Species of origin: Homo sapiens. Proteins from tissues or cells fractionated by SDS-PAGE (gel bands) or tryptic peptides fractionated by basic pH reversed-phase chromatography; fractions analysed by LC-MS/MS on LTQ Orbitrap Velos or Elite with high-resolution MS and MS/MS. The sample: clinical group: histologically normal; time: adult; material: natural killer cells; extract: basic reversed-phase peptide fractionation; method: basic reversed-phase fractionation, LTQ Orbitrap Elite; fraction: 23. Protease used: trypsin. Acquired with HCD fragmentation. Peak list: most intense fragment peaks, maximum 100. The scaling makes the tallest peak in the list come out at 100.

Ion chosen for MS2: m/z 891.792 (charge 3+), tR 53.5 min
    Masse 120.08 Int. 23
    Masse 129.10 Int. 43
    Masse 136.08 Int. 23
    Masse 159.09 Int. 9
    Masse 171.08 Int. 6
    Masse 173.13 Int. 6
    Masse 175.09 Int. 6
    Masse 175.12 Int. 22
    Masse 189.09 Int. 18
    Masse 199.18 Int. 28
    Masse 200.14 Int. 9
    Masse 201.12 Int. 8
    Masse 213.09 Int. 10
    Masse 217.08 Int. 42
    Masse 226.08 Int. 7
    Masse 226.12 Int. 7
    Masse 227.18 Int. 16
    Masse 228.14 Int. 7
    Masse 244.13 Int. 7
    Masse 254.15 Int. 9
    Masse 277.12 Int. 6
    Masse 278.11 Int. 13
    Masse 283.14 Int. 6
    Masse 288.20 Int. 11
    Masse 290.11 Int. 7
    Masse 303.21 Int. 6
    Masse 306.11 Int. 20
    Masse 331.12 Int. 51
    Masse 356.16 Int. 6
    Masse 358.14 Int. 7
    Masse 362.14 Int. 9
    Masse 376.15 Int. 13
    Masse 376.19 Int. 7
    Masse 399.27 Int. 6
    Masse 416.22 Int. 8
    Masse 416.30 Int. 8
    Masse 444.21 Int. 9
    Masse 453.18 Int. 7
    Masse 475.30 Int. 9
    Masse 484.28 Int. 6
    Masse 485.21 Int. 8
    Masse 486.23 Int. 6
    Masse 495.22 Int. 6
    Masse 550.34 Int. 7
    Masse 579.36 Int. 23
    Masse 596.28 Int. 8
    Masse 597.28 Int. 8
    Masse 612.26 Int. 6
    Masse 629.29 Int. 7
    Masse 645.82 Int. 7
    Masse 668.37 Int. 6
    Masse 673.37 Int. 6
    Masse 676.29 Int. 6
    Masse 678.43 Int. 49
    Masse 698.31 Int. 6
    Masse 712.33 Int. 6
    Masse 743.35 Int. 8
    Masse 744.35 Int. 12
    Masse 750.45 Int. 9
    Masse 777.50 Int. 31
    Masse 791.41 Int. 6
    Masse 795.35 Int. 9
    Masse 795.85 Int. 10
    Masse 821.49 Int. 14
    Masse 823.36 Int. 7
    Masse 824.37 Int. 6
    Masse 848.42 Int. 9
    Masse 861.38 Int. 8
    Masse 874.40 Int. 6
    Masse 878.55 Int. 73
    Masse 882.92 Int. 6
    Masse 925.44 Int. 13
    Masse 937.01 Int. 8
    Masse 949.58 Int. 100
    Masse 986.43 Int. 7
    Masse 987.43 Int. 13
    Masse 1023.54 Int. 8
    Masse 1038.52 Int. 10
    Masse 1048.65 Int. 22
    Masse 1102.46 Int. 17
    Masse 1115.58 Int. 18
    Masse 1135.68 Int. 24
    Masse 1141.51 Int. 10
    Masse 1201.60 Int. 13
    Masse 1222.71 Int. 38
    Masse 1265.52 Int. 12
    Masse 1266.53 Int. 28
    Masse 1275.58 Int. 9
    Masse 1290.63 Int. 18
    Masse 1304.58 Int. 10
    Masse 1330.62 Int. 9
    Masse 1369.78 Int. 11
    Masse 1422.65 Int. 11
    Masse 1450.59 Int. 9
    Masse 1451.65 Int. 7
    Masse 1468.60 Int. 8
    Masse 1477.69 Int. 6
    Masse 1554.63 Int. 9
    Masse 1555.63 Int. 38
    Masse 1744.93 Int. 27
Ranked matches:
  SENLGQGDKPDYFSSVATVVYLRK 99%
Modified residues: none | Formula: C119H185N31O39 | Calculated mass: 2672.3446 Da | Protein's organism: Homo sapiens | Observed mass: 2672.354 Da | Residues whose order the peaks leave open: S1-E2, G5-Q6, G7-D8, P10-D11, R23-K24
Interpreted peaks:
m/z 303.21: y2+
m/z 416.30: y3+
m/z 579.36: y4+
m/z 678.43: y5+
m/z 777.50: y6+
m/z 878.55: y7+
m/z 949.58: y8+
m/z 475.30: y8++
m/z 1048.65: y9+
m/z 1135.68: y10+
m/z 1222.71: y11+
m/z 1369.78: y12+
m/z 1744.93: y15+
m/z 937.01: y16++
m/z 1115.58: y20++
m/z 217.08: b2+
m/z 331.12: b3+
m/z 444.21: b4+
m/z 629.29: b6+
m/z 1141.51: b11+
m/z 1304.58: b12+
m/z 1451.65: b13+
m/z 129.10: y1-H2O+
m/z 399.27: y3-NH3+
m/z 200.14: y3-NH3++
m/z 612.26: b6-NH3+
m/z 189.09: a2+
m/z 416.22: a4+
m/z 173.13: int TV-CO
m/z 201.12: int TV
m/z 213.09: int PD
m/z 228.14: int NL
m/z 244.13: int DK
m/z 358.14: int GQGD
m/z 376.15: int PDY
m/z 485.21: int YFSS
m/z 120.08: Imm-F
m/z 136.08: Imm-Y